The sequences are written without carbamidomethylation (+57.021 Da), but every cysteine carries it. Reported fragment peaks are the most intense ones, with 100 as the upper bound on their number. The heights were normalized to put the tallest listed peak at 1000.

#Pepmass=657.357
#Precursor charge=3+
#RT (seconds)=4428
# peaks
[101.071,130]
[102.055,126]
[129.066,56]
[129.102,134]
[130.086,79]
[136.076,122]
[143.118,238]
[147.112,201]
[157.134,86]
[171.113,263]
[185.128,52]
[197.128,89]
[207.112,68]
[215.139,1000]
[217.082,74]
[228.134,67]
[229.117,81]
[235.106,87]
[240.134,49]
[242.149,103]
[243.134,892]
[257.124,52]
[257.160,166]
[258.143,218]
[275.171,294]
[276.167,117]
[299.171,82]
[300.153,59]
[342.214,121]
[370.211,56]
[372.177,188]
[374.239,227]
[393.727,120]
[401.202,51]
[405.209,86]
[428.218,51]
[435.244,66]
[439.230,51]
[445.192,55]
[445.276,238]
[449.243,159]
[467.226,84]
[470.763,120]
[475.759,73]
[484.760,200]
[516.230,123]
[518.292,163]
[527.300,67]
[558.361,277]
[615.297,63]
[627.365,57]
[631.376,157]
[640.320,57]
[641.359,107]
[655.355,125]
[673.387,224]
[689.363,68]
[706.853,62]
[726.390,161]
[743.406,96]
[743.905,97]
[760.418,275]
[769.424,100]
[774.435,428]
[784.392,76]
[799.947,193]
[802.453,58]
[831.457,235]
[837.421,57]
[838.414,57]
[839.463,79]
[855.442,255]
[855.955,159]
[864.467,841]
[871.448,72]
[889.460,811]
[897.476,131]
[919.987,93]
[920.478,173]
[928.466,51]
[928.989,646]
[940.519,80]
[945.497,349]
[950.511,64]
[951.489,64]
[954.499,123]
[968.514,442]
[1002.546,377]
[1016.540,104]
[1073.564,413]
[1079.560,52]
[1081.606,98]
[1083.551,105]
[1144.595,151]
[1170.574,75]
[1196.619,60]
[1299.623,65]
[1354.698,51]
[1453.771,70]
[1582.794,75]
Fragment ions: 147.112 is y1+ +K, 275.171 is y2+ +Q, 374.239 is y3+ +V, 445.276 is y4+ +A, 558.361 is y5+ +L, 673.387 is y6+ +D, 774.435 is y7+ +T, 889.460 is y8+ +D, 1002.546 is y9+ +L, 743.406 is y13++, 799.947 is y14++ +L, 864.467 is y15++ +E, 928.989 is y16++ +E, 243.134 is b2+ +IE, 372.177 is b3+ +E, 641.359 is b5+ +LR, 769.424 is b6+ +Q, 897.476 is b7+ +Q, 449.243 is b7++, 968.514 is b8+ +A, 484.760 is b8++, 1081.606 is b9+ +L, 1196.619 is b10+ +D, 706.853 is b12++ +TD, 129.102 is y1-H2O+, 130.086 is y1-NH3+, 257.160 is y2-H2O+, 258.143 is y2-NH3+, 871.448 is y8-H2O+, 855.955 is y15-NH3++, 919.987 is y16-H2O++, 920.478 is y16-NH3++, 950.511 is b8-H2O+, 951.489 is b8-NH3+, 475.759 is b8-H2O++, 215.139 is a2+, 940.519 is a8+, 157.134 is internal-AL-CO, 185.128 is internal-AL, 217.082 is internal-DT, 228.134 is internal-VQ, 229.117 is internal-LD, 257.124 is internal-QQ, 300.153 is internal-ALD, 401.202 is internal-ALDT, 445.192 is internal-LDTD, 101.071 is imm Q, 102.055 is imm E, 743.905 is y13++ iso1
Proposed peptide: IEELRQQALDTDLAVQK (confident, 99%)
Matched intensity: 64%
Backbone bonds with an ion: 16 of 16
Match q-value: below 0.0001
Measured neutral mass: 1969.049 Da
Order not shown by the fragments: none
Probably mixed in: GLAGANAEILETR/2 at m/z 657.86, with 171.113 is b2+, 242.149 is b3+, 276.167 is y2+, 299.171 is b4+, 370.211 is b5+, 405.209 is y3+, 518.292 is y4+, 631.376 is y5+, 760.418 is y6+, 831.457 is y7+, 945.497 is y8+, 1016.540 is y9+, 1073.564 is y10+, 1144.595 is y11+

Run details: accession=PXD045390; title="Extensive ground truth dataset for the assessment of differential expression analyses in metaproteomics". The enzyme used for digestion was trypsin. For these measurements the instrument was Orbitrap Exploris 480 and fragmentation was done by HCD.